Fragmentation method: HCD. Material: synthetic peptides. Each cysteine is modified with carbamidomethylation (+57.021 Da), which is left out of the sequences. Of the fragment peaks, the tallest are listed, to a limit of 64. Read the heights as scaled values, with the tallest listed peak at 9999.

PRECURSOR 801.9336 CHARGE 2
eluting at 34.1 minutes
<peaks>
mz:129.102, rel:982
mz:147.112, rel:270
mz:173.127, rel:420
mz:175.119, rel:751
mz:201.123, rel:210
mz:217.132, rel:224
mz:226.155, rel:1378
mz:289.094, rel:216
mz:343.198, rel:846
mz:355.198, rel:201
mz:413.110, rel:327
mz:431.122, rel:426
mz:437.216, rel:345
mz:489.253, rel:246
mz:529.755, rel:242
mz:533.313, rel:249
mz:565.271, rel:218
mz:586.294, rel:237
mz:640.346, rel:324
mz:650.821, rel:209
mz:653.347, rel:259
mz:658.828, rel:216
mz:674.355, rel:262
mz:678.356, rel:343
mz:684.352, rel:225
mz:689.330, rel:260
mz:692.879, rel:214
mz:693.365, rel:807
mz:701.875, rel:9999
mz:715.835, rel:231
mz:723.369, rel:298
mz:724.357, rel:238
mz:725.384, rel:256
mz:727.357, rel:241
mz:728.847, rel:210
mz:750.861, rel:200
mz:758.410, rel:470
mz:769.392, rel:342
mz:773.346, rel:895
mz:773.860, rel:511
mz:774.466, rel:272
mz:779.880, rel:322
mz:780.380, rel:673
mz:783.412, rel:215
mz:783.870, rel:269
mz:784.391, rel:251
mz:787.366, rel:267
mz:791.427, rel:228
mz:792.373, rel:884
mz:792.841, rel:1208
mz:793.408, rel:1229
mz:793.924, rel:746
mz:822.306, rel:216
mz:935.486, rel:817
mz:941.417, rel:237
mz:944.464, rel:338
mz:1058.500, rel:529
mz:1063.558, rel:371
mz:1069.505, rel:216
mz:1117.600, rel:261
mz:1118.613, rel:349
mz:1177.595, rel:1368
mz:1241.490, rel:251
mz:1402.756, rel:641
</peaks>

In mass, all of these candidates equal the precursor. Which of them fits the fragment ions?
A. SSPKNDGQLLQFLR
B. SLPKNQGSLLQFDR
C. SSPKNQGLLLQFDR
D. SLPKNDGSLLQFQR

Candidate B.

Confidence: confident
Peak assignments: 175.119 = y1 | 437.216 = y3 | 565.271 = y4 | 678.356 = y5 | 791.427 = y6 | 935.486 = y8 | 1063.558 = y9 | 1177.595 = y10 | 653.347 = y11++ | 1402.756 = y12 | 701.875 = y12++ | 758.410 = y13++ | 201.123 = b2 | 725.384 = b7 | 692.879 = y12-H2O++ | 693.365 = y12-NH3++ | 173.127 = a2 | 793.408 = parent-NH3++ | 226.155 = PK internal